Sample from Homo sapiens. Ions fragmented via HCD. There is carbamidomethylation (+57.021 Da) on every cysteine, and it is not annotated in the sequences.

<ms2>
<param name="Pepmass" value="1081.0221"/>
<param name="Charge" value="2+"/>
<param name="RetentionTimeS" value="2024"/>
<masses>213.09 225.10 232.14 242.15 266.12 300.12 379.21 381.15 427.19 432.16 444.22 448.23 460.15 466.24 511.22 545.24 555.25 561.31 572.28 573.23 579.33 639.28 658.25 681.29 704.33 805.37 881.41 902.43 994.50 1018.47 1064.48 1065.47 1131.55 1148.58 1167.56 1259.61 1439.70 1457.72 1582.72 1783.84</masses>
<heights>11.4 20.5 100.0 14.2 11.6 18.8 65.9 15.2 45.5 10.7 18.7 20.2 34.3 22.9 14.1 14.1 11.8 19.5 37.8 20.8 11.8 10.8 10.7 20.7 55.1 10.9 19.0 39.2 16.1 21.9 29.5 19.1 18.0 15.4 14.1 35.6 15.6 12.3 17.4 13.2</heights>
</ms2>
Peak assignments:
y6	704.33
y7 +T	805.37
y8 +P	902.43
y10 +HQ	1167.56
y14	1582.72
b2 +IQ	242.15
b3 +H	379.21
b4 +S	466.24
b5 +I	579.33
b9	994.50
b10 +H	1131.55
b11 +Q	1259.61
b13 +PT	1457.72
b4-18	448.23
b5-18	561.31
b13-18	1439.70
int(PD)	213.09
int(HS)	225.10
int(QH)	266.12
int(PDS)	300.12
int(QDH)	381.15
int(PDSC)	460.15
int(PDSCI)	573.23
int(PTPDSC)	658.25
Candidate sequences:
- IQHSITAQDHQPTPDSCII - 0.99
PTMs: only the fixed ones; Chemical formula: C91H145N27O32S; Explained intensity: 57%; Cleavages seen: 9 of 18; Source protein: Nuclear transport factor 2 (NUTF2, P61970); Protein positions: 64-82; Species: Homo sapiens; Observed mass: 2160.030 Da